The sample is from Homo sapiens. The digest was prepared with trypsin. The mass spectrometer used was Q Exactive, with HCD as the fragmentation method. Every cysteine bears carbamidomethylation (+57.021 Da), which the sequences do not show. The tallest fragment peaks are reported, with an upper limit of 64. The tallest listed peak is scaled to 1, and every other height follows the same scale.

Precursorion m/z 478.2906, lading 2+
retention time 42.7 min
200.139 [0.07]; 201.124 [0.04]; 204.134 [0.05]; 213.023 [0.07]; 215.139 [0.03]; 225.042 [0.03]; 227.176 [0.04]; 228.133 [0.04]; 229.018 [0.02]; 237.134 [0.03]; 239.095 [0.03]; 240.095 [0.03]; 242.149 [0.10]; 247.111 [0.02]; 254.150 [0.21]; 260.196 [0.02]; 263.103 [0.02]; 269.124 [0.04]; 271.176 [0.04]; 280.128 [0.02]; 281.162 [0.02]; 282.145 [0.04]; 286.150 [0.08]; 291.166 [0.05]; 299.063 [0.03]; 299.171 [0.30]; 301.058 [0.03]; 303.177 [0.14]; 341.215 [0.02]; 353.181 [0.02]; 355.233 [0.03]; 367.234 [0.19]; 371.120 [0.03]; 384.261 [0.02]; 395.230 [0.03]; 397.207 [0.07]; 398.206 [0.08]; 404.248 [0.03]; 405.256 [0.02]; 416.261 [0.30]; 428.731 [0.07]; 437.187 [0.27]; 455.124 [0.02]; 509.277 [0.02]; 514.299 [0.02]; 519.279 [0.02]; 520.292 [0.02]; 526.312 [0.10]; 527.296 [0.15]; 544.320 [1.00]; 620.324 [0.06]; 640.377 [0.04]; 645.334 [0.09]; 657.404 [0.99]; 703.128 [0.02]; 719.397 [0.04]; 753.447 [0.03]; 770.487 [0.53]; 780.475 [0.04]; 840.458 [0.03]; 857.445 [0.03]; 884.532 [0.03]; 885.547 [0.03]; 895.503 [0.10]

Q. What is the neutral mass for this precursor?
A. Result 954.567 Da; calc: (m/z − 1.00728) × 2.

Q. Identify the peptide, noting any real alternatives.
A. ANLLQIQR [0.99]

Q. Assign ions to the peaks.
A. {"303.177": "y2", "416.261": "y3", "544.320": "y4", "657.404": "y5", "770.487": "y6", "884.532": "y7", "299.171": "b3", "286.150": "y2-NH3", "526.312": "y4-H2O", "527.296": "y4-NH3", "640.377": "y5-NH3", "281.162": "b3-H2O", "282.145": "b3-NH3", "395.230": "b4-NH3", "271.176": "a3", "200.139": "internal NL-CO", "227.176": "internal LL", "228.133": "internal NL", "242.149": "internal LQ", "355.233": "internal LLQ"}